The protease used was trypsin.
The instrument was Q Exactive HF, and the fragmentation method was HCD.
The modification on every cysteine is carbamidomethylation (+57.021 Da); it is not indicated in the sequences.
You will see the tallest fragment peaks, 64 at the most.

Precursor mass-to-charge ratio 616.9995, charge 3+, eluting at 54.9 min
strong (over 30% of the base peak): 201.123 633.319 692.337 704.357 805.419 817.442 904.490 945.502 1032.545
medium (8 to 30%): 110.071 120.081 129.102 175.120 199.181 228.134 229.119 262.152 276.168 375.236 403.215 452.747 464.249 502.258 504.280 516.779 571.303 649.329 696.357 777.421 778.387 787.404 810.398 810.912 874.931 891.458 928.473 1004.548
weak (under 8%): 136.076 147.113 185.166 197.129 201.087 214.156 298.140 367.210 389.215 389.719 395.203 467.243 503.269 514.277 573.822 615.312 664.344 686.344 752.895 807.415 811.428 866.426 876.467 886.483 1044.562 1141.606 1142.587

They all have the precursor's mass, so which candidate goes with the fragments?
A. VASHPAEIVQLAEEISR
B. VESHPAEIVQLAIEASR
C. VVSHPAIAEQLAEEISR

Answer: A
b and y ions matched to peaks: 17 for A, 3 for B and 12 for C.

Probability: 99%
Peaks accounted for:
m/z 110.071: imm(H)
m/z 175.120: y1
m/z 201.087: internal AE
m/z 201.123: internal IS
m/z 228.134: internal VQ
m/z 262.152: y2
m/z 298.140: internal PAE
m/z 367.210: a4
m/z 375.236: y3
m/z 395.203: b4
m/z 403.215: b8++
m/z 452.747: b9++
m/z 464.249: y8-H2O++
m/z 504.280: y4
m/z 514.277: y9-NH3++
m/z 516.779: b10++
m/z 615.312: y5-H2O
m/z 633.319: y5
m/z 664.344: a7
m/z 686.344: y6-H2O
m/z 692.337: b7
m/z 704.357: y6
m/z 777.421: a8
m/z 787.404: b8-H2O
m/z 805.419: b8
m/z 817.442: y7
m/z 886.483: b9-H2O
m/z 904.490: b9
m/z 928.473: y8-NH3
m/z 945.502: y8
m/z 1004.548: a10
m/z 1032.545: b10
m/z 1044.562: y9